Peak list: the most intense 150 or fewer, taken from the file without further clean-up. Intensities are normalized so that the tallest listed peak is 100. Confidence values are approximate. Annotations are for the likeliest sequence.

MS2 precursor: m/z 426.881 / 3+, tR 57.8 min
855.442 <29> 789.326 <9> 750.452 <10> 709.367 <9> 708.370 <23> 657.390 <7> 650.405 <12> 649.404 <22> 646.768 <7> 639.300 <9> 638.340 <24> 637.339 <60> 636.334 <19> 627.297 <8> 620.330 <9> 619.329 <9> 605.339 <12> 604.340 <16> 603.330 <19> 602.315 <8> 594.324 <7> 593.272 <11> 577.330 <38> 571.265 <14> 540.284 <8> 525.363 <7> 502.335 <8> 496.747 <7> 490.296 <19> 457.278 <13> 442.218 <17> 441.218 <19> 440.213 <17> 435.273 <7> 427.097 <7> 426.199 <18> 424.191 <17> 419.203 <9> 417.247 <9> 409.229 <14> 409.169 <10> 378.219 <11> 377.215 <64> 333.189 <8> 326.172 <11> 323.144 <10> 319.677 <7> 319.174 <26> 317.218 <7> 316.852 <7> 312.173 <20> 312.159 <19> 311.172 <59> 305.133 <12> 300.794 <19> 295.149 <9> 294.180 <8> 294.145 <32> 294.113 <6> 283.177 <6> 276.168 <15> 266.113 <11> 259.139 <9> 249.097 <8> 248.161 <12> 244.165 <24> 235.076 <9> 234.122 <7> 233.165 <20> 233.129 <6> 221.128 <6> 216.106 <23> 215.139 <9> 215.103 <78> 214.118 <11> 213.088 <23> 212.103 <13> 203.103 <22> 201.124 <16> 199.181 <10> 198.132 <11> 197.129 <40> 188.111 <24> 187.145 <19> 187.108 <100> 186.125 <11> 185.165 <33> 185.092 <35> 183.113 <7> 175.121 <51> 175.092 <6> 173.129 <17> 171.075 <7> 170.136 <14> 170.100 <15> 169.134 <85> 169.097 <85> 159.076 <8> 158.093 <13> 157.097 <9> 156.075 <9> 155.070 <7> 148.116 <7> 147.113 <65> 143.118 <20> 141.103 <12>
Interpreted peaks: 158.093 y1-NH3 | 159.076 b2 | 175.121 y1 | 259.139 a3 | 276.168 y2 | 377.215 y3 | 378.219 y3 13C | 424.191 b4 | 490.296 y4 | 496.747 y8 2+ | 571.265 b5 | 577.330 y5 | 708.370 y6 | 709.367 y6 13C | 789.326 b7 | 855.442 y7
Best match: TGQHFMSITTR
ID confidence: 99%
Modified residues: none; Chemical formula: C54H87N17O17S; Source protein: N-acetyltransferase 8 (GCN5-related) family member 4 (Nat8f4, M0RDW3); Taxon: Rattus norvegicus

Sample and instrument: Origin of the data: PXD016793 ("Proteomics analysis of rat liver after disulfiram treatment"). Sample origin: Rattus norvegicus. Digest: trypsin. Instrument and fragmentation method: Q Exactive, HCD.